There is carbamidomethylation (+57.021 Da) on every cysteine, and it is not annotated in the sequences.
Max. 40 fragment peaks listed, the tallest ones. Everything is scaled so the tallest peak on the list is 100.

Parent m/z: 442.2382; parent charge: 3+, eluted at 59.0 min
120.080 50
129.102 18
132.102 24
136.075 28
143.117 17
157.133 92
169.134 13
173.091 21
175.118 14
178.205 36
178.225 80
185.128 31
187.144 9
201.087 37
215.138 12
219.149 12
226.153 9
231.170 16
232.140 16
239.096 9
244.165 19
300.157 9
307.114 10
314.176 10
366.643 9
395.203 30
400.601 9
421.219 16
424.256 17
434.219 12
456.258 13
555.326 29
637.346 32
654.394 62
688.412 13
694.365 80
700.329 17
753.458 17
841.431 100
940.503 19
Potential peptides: {"ALEAVFGK[GG]YGR": 0.99}
Formula: C60H93N17O17
Calculated mass: 1323.6935 Da
Precursor error: -0.6 ppm
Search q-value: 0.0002
From protein: RNA-binding motif protein, X chromosome (RBMX, P38159)
Protein positions: 23-33
Protein's organism: Homo sapiens
Observed mass: 1323.693 Da
Peak identities:
  120.080 immonium F
  136.075 immonium Y
  157.133 a2+
  173.091 int EA-CO
  175.118 y1+
  185.128 b2+
  201.087 int EA
  232.140 y2+
  300.157 int EAV
  314.176 b3+
  395.203 y3+
  421.219 y6++
  637.346 y4+
  694.365 y5+
  841.431 y6+
  940.503 y7+

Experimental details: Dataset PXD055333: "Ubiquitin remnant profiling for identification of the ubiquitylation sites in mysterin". The biological material was derived from Homo sapiens. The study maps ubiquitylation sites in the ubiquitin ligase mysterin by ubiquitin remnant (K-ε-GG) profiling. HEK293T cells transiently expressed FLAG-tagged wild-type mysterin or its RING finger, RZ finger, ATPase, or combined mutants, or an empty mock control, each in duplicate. Experimental condition: strain: HEK293T; material: cells; extract: K-ε-GG ubiquitin remnant peptide enrichment. The proteins were cleaved with trypsin. The fragmentation method was HCD, and the measurements were made on Orbitrap Fusion Lumos.